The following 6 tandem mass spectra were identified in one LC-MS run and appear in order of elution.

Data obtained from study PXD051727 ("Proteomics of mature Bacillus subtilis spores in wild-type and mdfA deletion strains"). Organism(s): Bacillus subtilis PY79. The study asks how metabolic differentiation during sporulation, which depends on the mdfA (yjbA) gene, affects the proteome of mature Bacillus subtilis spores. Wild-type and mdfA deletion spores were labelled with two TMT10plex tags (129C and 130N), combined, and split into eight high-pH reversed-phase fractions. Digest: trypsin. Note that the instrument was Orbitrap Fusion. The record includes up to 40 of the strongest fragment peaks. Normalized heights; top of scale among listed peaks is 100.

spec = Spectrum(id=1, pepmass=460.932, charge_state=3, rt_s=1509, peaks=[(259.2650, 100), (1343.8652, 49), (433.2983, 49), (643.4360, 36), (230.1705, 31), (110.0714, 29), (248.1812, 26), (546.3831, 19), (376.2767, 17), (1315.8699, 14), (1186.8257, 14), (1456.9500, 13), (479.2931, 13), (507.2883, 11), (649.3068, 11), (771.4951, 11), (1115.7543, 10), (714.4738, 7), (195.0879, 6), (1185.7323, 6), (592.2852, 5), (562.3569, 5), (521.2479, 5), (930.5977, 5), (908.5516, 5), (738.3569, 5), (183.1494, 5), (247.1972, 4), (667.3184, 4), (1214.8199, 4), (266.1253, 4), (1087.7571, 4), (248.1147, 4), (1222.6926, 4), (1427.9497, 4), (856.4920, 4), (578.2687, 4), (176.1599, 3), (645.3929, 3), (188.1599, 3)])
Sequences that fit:
1. AGTSGVHGAPLGK(+229.16) (prob. 99%)
Chemical formula: C57[13C]4H102N17[15N]O18
Marked peaks:
- y(2), 433.2983
- y(4), 643.4360
- tag ion, 230.1705
- imm. H, 110.0714
- y(3), 546.3831
- y(1), 376.2767
- b(8)-H2O, 649.3068
- y(6), 771.4951
- y(5), 714.4738
- b(7)-H2O, 592.2852
- y(7), 908.5516
- b(9), 738.3569
- b(8), 667.3184
- HGA internal, 266.1253

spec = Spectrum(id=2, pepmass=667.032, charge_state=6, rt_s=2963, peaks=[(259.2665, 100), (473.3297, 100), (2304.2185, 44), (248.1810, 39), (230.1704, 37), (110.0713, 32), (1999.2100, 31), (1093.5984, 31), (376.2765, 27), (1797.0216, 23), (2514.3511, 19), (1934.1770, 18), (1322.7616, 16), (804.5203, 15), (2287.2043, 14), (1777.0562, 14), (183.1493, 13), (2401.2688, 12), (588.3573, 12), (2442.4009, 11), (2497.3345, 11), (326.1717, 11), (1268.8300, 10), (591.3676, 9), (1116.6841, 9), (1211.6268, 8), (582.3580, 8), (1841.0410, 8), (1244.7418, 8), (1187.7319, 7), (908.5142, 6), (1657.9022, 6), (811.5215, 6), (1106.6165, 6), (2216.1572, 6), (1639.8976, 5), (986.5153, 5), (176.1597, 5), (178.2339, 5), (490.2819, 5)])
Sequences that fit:
1. (+229.16)-HSK(+229.16)PTQANPQGGISNQEAPIHVSNVM(+15.99)PLDPK(+229.16) at M+2 (prob. 85%)
Chemical formula: C165[13C]12H287N46[15N]3O53S
Marked peaks:
- y(2), 473.3297
- b(18), 2304.2185
- tag ion, 230.1704
- imm. H, 110.0713
- y(1), 376.2765
- b(20), 2514.3511
- b(8), 1322.7616
- b(18)-NH3, 2287.2043
- b(19), 2401.2688
- y(3), 588.3573
- b(20)-NH3, 2497.3345
- PLD internal, 326.1717
- b(3), 811.5215
- b(17)-NH3, 2216.1572

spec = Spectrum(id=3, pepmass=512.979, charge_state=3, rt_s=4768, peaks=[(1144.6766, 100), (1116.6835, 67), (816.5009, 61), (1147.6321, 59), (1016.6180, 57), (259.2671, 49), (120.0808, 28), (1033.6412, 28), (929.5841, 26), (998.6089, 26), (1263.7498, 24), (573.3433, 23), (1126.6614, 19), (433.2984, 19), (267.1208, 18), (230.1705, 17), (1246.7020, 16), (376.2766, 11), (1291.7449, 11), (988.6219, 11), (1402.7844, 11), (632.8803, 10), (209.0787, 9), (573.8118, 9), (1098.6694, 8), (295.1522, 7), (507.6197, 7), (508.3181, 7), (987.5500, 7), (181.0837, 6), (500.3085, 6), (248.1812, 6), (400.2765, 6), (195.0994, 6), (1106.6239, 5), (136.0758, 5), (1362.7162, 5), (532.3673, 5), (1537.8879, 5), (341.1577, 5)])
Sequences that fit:
1. (+229.16)-NK(+229.16)DLSQFIL at M+1 (prob. 98%)
Chemical formula: C65[13C]8H120N14[15N]2O19
Marked peaks:
- b(6), 1144.6766
- a(6), 1116.6835
- b(3), 816.5009
- b(5), 1016.6180
- imm. F, 120.0808
- b(4), 929.5841
- b(5)-H2O, 998.6089
- a(7), 1263.7498
- b(6)-H2O, 1126.6614
- tag ion, 230.1705
- b(7), 1291.7449
- a(5), 988.6219

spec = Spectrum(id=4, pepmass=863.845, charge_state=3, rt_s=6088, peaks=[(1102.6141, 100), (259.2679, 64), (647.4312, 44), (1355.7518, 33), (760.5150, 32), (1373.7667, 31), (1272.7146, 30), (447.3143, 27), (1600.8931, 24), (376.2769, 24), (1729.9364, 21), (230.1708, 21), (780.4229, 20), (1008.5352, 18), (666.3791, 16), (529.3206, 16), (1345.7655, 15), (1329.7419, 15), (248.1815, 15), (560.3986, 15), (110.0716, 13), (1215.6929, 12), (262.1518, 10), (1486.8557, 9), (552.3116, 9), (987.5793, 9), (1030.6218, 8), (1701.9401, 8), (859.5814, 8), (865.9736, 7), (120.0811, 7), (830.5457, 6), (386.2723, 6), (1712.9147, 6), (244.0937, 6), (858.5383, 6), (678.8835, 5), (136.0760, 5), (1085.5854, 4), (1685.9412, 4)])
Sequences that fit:
1. (+229.16)-RIPYVEDIGTINEVISLAK(+229.16) at M+1 (prob. 99%)
Chemical formula: C112[13C]8H200N26[15N]2O34
Marked peaks:
- b(7), 1102.6141
- y(4), 647.4312
- b(10)-H2O, 1355.7518
- y(5), 760.5150
- b(10), 1373.7667
- b(9), 1272.7146
- y(2), 447.3143
- b(12), 1600.8931
- y(1), 376.2769
- b(13), 1729.9364
- tag ion, 230.1708
- a(10), 1345.7655
- y(3), 560.3986
- b(8), 1215.6929
- b(11), 1486.8557
- b(6), 987.5793
- a(13), 1701.9401
- y(6), 859.5814
- a(5), 830.5457
- b(1), 386.2723
- b(13)-NH3, 1712.9147
- NE internal, 244.0937
- b(5), 858.5383
- imm. Y, 136.0760
- b(7)-NH3, 1085.5854

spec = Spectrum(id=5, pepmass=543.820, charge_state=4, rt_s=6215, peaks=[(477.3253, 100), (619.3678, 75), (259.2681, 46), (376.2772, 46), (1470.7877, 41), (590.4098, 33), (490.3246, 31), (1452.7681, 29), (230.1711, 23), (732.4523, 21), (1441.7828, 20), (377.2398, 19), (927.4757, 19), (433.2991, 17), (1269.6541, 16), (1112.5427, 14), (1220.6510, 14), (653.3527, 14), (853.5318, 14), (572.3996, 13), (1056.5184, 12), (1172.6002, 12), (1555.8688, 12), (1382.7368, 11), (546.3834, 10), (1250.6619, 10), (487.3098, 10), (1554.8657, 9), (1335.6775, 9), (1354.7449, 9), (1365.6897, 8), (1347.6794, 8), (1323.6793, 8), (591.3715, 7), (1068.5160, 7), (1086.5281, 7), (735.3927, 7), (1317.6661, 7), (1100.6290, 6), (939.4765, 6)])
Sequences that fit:
1. (+229.16)-FIELTTSEPISILTK(+229.16) plus a sodium ion in place of a proton (+21.982 Da), site not determined (prob. 90%)
Marked peaks:
- y(2), 477.3253
- b(3), 619.3678
- y(1), 376.2772
- y(3), 590.4098
- b(2), 490.3246
- tag ion, 230.1711
- b(4), 732.4523
- b(1), 377.2398
- b(9), 1269.6541
- y(3)-H2O, 572.3996
- b(8), 1172.6002
- b(10), 1382.7368
- a(10), 1354.7449
- a(3), 591.3715

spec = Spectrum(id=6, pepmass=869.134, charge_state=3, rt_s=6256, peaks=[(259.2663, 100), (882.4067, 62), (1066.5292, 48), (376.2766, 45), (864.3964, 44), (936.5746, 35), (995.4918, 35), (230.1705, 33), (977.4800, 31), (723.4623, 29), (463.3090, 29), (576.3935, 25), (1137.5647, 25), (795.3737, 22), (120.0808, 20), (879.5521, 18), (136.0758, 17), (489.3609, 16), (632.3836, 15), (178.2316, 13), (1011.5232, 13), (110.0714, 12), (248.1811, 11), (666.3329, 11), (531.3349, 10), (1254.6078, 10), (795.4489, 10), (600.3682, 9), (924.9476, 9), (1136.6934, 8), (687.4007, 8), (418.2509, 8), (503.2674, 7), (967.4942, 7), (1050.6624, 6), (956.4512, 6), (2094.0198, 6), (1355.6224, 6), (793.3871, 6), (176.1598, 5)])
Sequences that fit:
1. (+229.16)-SEGYESIAAC(+57.02)GLSLGGVFSLK(+229.16) at M+2 (prob. 99%)
Chemical formula: C110[13C]8H189N25[15N]2O36S
Marked peaks:
- b(6), 882.4067
- b(8), 1066.5292
- y(1), 376.2766
- b(6)-H2O, 864.3964
- y(7), 936.5746
- b(7), 995.4918
- tag ion, 230.1705
- b(7)-H2O, 977.4800
- y(4), 723.4623
- y(3), 576.3935
- b(9), 1137.5647
- b(5), 795.3737
- imm. F, 120.0808
- y(6), 879.5521
- imm. Y, 136.0758
- y(2), 489.3609
- b(4), 666.3329
- y(9), 1136.6934
- a(2), 418.2509
- b(3), 503.2674
- a(7), 967.4942